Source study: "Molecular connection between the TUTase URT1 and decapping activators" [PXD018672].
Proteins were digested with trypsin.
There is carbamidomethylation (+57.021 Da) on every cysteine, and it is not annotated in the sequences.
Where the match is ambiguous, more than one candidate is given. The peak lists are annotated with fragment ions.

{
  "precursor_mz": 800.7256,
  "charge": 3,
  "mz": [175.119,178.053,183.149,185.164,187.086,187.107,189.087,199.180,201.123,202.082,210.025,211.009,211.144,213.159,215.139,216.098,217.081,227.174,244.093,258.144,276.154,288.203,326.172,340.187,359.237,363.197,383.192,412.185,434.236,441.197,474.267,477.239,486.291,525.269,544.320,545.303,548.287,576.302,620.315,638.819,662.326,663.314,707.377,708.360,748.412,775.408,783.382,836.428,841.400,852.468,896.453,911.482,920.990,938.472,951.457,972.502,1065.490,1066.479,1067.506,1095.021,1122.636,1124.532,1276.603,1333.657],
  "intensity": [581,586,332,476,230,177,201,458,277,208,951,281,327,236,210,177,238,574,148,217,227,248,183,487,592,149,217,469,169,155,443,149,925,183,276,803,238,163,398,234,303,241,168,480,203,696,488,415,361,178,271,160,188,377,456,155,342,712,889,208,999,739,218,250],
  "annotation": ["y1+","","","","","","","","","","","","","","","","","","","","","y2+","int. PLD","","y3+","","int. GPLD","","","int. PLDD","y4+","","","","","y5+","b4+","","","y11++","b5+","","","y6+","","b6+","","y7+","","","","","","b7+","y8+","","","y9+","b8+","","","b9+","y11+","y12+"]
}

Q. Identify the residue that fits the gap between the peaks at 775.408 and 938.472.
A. Taking the difference yields 163.064, in agreement with tyrosine (Y), residue mass 163.063.

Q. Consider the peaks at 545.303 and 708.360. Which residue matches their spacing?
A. A residue mass of 163.063, that of tyrosine (Y), matches the observed gap of 163.057.

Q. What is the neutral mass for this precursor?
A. Multiplying (m/z − 1.00728) by 3 gives a neutral mass of 2399.155 Da.

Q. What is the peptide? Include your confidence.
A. YRVENLYEGPLDDQYAN(deam)AIR
Posterior probability: 0.98

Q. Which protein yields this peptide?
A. Elongation factor 2 (LOS1, Q9ASR1), residues 349 to 368.

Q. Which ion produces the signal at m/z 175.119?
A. mz=175.119; ion=y1+; description=the last residue (R), charge 1+

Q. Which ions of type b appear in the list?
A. b4, b5, b6, b7, b8 and b9.

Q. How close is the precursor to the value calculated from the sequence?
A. The expected m/z is 800.7204, making the error +6.5 ppm.